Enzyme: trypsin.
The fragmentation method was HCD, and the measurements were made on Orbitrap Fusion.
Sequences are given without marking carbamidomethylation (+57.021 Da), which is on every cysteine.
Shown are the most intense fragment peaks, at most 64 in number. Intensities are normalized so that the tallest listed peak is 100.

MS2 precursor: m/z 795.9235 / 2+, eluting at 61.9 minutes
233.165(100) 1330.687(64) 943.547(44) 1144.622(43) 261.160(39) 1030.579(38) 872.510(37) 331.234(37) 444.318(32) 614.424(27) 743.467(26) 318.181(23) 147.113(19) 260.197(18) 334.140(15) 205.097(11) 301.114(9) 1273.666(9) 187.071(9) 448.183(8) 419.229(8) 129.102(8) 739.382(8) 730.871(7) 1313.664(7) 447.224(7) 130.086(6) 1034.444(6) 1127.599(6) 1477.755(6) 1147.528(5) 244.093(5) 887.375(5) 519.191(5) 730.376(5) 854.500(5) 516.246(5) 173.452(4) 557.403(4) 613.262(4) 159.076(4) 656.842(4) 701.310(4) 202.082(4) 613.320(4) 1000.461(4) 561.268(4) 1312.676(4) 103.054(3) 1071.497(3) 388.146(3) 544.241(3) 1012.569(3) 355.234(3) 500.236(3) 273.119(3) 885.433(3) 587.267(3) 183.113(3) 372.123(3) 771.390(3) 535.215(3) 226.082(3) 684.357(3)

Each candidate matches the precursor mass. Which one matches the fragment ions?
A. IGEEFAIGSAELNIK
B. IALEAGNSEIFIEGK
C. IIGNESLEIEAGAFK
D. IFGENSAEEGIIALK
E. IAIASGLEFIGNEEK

Choice D (IFGENSAEEGIIALK). Per candidate, the matched b and y ions number 4 for A, 4 for B, 3 for C, 21 for D and 3 for E.

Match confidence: 99%
Assigned peaks: {"129.102": "y1-H2O", "130.086": "y1-NH3", "147.113": "y1", "159.076": "int. SA", "187.071": "int. GE", "202.082": "int. NS", "205.097": "int. FG", "226.082": "int. EN-H2O", "233.165": "a2", "244.093": "int. EN", "260.197": "y2", "261.160": "b2", "273.119": "int. NSA", "301.114": "int. GEN", "318.181": "b3", "331.234": "y3", "334.140": "int. FGE", "355.234": "int. GIIA", "388.146": "int. GENS", "419.229": "a4", "444.318": "y4", "447.224": "b4", "448.183": "int. FGEN", "544.241": "b5-NH3", "557.403": "y5", "561.268": "b5", "614.424": "y6", "656.842": "y13-H2O 2+", "730.376": "y14-H2O 2+", "730.871": "y14-NH3 2+", "739.382": "y14 2+", "743.467": "y7", "854.500": "y8-H2O", "872.510": "y8", "943.547": "y9", "1012.569": "y10-H2O", "1030.579": "y10", "1034.444": "b10", "1127.599": "y11-NH3", "1144.622": "y11", "1147.528": "b11", "1273.666": "y12", "1312.676": "y13-H2O", "1313.664": "y13-NH3", "1330.687": "y13", "1477.755": "y14"}